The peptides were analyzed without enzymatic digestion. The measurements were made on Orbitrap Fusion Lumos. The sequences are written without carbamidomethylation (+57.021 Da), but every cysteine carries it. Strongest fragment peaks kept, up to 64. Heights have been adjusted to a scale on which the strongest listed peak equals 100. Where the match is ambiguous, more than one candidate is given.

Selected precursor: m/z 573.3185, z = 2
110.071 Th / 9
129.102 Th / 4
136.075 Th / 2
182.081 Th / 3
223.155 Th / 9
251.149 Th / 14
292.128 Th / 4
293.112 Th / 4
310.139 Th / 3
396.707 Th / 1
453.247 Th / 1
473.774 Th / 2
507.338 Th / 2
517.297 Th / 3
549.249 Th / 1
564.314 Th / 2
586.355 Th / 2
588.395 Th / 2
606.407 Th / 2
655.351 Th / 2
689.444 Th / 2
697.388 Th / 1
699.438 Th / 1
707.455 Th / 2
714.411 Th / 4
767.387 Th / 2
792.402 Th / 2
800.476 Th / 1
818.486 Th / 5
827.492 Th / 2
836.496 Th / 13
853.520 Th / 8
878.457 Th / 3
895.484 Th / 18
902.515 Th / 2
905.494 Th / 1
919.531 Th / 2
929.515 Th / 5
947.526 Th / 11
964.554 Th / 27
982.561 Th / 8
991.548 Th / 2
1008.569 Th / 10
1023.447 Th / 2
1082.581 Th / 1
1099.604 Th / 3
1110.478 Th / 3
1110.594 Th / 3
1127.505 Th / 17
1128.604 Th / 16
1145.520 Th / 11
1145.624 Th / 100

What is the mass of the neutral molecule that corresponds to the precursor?
The expression (m/z − 1.00728) × 2 evaluates to 1144.622 Da.

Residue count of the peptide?
A total of 9 residues.

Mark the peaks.
182.081 is y1 +Y, 310.139 is y2 +Q, 767.387 is y6, 895.484 is y7 +K, 1008.569 is y8 +L, 251.149 is b2 +HL, 507.338 is b4 +KK, 606.407 is b5 +V, 707.455 is b6 +T, 836.496 is b7 +E, 964.554 is b8 +Q, 292.128 is y2-18, 293.112 is y2-17, 878.457 is y7-17, 991.548 is y8-17, 588.395 is b5-18, 689.444 is b6-18, 818.486 is b7-18, 947.526 is b8-17, 473.774 is b8-18^2+, 223.155 is a2, 564.314 is parent-18^2+, 1145.624 is parent, 110.071 is imm. H, 136.075 is imm. Y

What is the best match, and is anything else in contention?
HLKKVTEQY [firm, 99%]